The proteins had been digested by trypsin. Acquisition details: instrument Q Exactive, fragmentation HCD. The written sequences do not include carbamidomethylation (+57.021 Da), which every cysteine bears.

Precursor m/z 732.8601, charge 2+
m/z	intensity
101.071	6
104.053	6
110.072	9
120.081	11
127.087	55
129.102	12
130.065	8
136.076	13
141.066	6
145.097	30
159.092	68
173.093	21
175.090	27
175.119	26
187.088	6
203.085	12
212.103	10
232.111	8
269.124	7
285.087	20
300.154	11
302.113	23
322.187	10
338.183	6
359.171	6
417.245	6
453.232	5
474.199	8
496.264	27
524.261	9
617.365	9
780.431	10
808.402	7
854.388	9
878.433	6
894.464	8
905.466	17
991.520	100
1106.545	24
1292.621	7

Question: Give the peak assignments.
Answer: 136.08 -> Imm-Y, 145.10 -> a2, 159.09 -> Imm-W, 173.09 -> b2, 175.12 -> y1, 212.10 -> int. PN, 302.11 -> int. WD, 359.17 -> b3, 417.25 -> y3, 474.20 -> b4, 496.26 -> y8++, 617.37 -> y5, 780.43 -> y6, 894.46 -> y7, 991.52 -> y8, 1106.55 -> y9, 1292.62 -> y10

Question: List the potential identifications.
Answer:
- TAWDPNYSILER | 99%